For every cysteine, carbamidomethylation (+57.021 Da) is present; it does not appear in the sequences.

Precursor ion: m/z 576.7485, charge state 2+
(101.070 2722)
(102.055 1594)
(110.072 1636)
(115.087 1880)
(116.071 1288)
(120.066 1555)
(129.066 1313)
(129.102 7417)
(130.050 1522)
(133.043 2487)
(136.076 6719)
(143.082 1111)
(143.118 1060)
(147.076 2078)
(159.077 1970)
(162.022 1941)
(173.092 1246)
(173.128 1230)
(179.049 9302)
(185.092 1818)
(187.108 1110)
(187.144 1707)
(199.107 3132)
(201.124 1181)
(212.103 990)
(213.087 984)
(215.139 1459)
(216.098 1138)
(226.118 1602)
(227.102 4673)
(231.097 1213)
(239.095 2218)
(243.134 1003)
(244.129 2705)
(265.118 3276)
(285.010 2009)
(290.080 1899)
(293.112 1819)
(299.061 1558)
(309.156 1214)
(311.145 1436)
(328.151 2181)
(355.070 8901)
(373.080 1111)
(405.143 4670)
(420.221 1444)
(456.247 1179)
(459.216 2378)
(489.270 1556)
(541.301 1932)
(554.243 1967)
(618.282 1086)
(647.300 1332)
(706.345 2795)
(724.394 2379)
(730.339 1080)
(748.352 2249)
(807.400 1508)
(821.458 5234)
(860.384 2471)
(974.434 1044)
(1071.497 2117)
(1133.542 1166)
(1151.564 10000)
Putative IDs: {"YEKPETPEC": "good"}
Modifications: only the fixed ones
Molecular formula: C49H73N11O19S
Calculated monoisotopic mass: 1151.4805 Da
Mass error: +1.7 ppm
Matched intensity: 30%
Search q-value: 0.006
Order not fixed by the main ion series: Y1-E2, K3-E5, P7-E8
Peak assignments: {"Imm-E": 102.055, "Imm-C(cam)": 133.043, "Imm-Y": 136.076, "y1": 179.049, "a2": 265.118, "y2-H2O": 290.080, "b2": 293.112, "internal PET": 328.151, "y3": 405.143, "internal KPET": 456.247, "internal PETPE": 554.243, "b5": 647.300, "b6-H2O": 730.339, "b6": 748.352, "y7": 860.384, "b8": 974.434}

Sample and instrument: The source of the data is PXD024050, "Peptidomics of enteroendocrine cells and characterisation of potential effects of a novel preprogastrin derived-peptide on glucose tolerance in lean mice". Sample source (organism): Mus musculus. Note that the peptides were measured with no protease digestion. Mass spectrometer used: Q Exactive.